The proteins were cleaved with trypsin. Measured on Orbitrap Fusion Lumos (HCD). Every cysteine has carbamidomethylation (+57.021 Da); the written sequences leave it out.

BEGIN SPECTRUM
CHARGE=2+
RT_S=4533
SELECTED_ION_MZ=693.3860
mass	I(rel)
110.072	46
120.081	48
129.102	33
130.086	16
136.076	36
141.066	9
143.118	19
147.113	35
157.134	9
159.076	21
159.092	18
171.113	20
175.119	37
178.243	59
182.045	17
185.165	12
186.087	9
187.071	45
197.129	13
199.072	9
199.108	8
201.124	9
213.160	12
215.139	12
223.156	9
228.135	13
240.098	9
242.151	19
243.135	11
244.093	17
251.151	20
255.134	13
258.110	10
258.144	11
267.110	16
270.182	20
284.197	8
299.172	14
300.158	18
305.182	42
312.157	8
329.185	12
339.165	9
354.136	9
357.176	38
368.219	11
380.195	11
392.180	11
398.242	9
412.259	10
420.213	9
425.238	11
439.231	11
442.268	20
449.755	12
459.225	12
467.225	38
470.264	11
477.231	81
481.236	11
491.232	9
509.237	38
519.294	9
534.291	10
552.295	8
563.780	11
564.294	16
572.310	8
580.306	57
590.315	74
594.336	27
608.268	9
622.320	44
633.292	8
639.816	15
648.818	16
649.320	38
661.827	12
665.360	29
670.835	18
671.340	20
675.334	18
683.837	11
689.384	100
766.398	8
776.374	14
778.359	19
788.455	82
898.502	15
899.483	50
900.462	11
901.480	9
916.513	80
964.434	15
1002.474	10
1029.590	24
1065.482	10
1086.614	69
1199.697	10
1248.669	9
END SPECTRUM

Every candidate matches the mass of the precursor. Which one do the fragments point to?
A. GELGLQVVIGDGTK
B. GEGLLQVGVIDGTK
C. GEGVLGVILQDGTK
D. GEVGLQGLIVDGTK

GELGLQVVIGDGTK, listed as A. For the b and y ions, the match counts are 15 for A, 12 for B, 6 for C and 5 for D.

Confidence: confident, 99%
Peak assignments:
129.102	y1-H2O
130.086	y1-NH3
143.118	int(LG-CO)
147.113	y1
159.076	a2
171.113	int(LG)
185.165	int(VI-CO)
187.071	b2
213.160	int(VI)
215.139	int(EL-CO)
228.135	int(QV)
242.151	int(LQ)
243.135	int(EL)
270.182	int(VIG)
284.197	int(LGL)
299.172	int(GLQ)
300.158	b3
305.182	y3
339.165	b4-H2O
357.176	b4
398.242	int(GLQV)
412.259	int(LGLQ)
420.213	y4
442.268	a5
449.755	y9-H2O^2
459.225	y5-H2O
470.264	b5
477.231	y5
572.310	y6-H2O
580.306	b6-H2O
590.315	y6
689.384	y7
788.455	y8
898.502	y9-H2O
899.483	y9-NH3
916.513	y9
1029.590	y10
1086.614	y11
1199.697	y12